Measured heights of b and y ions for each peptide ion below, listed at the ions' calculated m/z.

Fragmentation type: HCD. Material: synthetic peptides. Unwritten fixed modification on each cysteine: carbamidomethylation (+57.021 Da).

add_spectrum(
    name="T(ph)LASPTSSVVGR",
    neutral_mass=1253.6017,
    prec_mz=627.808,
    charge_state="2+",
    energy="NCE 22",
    x=[175.119, 232.140, 295.105, 331.209, 366.142, 401.725, 430.277, 445.241, 453.174, 480.759, 517.309, 537.301, 604.341, 705.389, 802.442, 889.474, 960.511, 1023.476, 1073.595],
    intensity=[1, 5, 20, 5, 32, 9, 1, 17, 11, 5, 4, 4, 3, 4, 88, 100, 38, 1, 6],
    ann=["y_1", "y_2", "b_2", "y_3", "b_3", "y_8^2+", "y_4", "y_9^2+", "b_4", "y_10^2+", "y_5", "y_11^2+", "y_6", "y_7", "y_8", "y_9", "y_10", "b_10", "y_11"]
)

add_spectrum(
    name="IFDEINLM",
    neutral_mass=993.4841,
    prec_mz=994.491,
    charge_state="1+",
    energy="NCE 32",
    x=[150.058, 261.160, 263.142, 376.187, 377.185, 505.229, 618.313, 732.356, 845.440],
    intensity=[1, 37, 8, 87, 4, 100, 12, 23, 9],
    ann=["y_1", "b_2", "y_2", "b_3", "y_3", "b_4", "b_5", "b_6", "b_7"]
)

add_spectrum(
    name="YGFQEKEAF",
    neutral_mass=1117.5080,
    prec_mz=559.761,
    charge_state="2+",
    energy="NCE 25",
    x=[166.086, 221.092, 237.123, 366.166, 368.160, 376.185, 441.703, 449.719, 477.222, 478.230, 494.261, 496.219, 623.304, 625.262, 751.362, 753.357, 882.399, 898.430, 953.436, 955.452],
    intensity=[100, 43, 31, 3, 20, 4, 17, 45, 42, 2, 21, 15, 45, 13, 50, 8, 39, 34, 94, 60],
    ann=["y_1", "b_2", "y_2", "y_3", "b_3", "y_6^2+", "b_7^2+", "y_7^2+", "b_8^2+", "y_8^2+", "y_4", "b_4", "y_5", "b_5", "y_6", "b_6", "b_7", "y_7", "b_8", "y_8"]
)

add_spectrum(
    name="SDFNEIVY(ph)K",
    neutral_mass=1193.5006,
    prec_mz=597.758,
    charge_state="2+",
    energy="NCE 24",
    x=[147.113, 203.066, 350.135, 390.142, 423.194, 464.178, 489.211, 496.728, 554.242, 593.220, 602.295, 706.304, 731.338, 805.373, 845.380, 992.449, 1107.476],
    intensity=[11, 48, 24, 64, 5, 13, 100, 78, 9, 30, 97, 12, 52, 5, 87, 59, 5],
    ann=["y_1", "b_2", "b_3", "y_2", "y_6^2+", "b_4", "y_3", "y_7^2+", "y_8^2+", "b_5", "y_4", "b_6", "y_5", "b_7", "y_6", "y_7", "y_8"]
)